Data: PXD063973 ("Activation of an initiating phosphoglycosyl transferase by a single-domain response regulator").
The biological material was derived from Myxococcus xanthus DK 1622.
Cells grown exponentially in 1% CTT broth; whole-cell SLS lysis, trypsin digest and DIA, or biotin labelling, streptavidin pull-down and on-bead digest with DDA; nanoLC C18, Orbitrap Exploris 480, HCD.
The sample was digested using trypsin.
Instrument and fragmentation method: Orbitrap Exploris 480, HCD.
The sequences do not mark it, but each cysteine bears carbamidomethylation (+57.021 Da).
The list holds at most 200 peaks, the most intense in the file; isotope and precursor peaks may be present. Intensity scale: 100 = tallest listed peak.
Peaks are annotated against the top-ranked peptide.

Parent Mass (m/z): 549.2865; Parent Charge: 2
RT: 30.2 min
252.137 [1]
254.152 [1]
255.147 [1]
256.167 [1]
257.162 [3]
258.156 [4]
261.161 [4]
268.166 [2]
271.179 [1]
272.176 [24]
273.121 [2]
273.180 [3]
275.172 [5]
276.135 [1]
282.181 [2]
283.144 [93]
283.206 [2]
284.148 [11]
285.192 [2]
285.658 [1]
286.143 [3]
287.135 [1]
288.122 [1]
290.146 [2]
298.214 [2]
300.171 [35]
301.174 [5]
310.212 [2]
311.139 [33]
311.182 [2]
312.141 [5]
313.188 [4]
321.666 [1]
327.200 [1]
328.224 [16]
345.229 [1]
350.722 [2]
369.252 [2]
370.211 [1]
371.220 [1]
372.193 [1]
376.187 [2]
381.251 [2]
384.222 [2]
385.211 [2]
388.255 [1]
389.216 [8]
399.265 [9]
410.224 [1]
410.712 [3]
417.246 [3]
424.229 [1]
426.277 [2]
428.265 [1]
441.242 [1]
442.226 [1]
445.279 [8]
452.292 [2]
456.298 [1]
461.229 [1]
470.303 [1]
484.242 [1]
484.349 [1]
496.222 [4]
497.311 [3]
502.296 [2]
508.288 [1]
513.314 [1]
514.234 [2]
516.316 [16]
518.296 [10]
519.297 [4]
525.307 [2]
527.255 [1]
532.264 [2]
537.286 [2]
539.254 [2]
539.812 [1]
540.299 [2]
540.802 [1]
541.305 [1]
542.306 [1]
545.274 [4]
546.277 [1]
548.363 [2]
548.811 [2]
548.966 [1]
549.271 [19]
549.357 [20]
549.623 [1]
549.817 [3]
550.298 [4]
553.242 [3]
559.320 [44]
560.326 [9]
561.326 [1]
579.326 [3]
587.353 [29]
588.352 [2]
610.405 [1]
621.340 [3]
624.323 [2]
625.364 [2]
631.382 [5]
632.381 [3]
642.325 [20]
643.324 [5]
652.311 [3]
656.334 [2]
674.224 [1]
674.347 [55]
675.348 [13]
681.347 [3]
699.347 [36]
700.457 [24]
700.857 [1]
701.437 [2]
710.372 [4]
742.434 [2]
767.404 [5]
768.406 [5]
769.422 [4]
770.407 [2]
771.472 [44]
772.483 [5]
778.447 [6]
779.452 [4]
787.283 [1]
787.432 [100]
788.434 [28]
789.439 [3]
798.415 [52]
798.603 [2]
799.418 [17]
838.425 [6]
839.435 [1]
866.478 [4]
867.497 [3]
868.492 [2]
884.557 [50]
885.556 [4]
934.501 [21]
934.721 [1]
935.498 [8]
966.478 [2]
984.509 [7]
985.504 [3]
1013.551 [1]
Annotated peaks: y2 (290.146), y3 (389.216), y4 (502.296), y5 (559.320), y6 (674.347), y7 (787.432), y8 (934.501), b2 (311.139), b3 (424.229), b4 (539.254), y2-NH3 (273.121), y3-NH3 (372.193), y6-H2O (656.334), y7-H2O (769.422), y7-NH3 (770.407), y7-H2O^2 (385.211), a2 (283.144), internal FL (261.161), internal FLD (376.187), a2 isotope (284.148), b2 isotope (312.141), y5 isotope (560.326), y5 2nd isotope (561.326), y6 isotope (675.348), y7 isotope (788.434), y7 2nd isotope (789.439), y8 isotope (935.498)
Peptide call: YFLDGLVDR, 0.99
Modifications: none
Precursor error: +2.9 ppm
Intensity explained: 41%
Bond coverage: 7 of 8
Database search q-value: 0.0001
Order taken from the database: D8-R9
Probable second peptide in the scan: TLLAIAAGLQK/2 at m/z 549.85, with y2 (275.172), b3 (328.224), y3 (388.255), y4 (445.279), y5 (516.316), y6 (587.353), y8 (771.472), y9 (884.557)